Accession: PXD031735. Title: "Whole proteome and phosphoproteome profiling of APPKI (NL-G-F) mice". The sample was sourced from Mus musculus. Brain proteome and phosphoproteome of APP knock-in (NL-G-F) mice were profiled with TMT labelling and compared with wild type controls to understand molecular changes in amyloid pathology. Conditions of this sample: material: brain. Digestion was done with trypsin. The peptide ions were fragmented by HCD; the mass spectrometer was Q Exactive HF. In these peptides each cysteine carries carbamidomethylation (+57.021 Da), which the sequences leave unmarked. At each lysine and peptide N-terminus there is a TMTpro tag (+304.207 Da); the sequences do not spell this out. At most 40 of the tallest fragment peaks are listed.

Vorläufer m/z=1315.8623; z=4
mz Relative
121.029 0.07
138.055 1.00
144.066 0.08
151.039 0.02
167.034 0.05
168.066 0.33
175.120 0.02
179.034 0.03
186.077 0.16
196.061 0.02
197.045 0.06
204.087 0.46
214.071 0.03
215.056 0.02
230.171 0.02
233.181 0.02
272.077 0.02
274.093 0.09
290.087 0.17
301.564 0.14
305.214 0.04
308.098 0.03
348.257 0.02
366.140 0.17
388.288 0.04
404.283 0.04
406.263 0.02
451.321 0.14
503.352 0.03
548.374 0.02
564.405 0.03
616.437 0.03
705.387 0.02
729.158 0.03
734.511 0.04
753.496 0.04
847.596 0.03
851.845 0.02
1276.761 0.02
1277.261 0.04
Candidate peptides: unassigned